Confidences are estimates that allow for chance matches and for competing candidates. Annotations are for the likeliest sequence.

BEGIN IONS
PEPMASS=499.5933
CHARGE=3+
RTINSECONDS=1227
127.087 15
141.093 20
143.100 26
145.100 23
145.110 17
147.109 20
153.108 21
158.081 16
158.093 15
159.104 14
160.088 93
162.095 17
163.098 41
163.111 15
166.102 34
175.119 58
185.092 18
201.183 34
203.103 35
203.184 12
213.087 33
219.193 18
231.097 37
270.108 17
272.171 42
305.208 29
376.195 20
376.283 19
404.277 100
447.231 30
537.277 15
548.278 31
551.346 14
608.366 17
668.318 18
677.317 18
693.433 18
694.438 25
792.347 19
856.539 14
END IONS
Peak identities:
m/z 175.119: y1 +R
m/z 376.195: y3 +SN
m/z 447.231: y4 +A
m/z 548.278: y5 +T
m/z 677.317: y6 +E
m/z 792.347: y7 +D
m/z 404.277: b1 +(+304.21)-V
m/z 551.346: b2 +F
m/z 608.366: b3 +G
m/z 158.093: y1-NH3
m/z 376.283: a1
m/z 270.108: internal GPD
What it could be:
1. (+304.21)-VFGPDETASNR 99%
Modifications: an iTRAQ 8-plex tag on the N-terminus
Molecular formula: C57[13C]7H101N18[15N]O22
Calculated monoisotopic mass: 1495.7574 Da
Intensity explained: 33%
Cleavages seen: 9 of 10
Species: Microcystis aeruginosa
Order not shown by the fragments: S9-N10

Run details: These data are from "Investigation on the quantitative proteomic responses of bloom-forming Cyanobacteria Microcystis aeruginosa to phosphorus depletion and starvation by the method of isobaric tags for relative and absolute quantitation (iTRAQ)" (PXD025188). The sample was sourced from Microcystis aeruginosa. Conditions of this sample: strain: FACHB-905; material: cells; medium: BG-11 with varied phosphorus; time: 7 days; mixed conditions: phosphorus 5.4 mg/L (2 replicates), 0.054 mg/L (3 replicates), 0 mg/L (3 replicates); fraction: SCX fraction 5. The protease used was trypsin. Instrument = Q Exactive HF; fragmentation = HCD.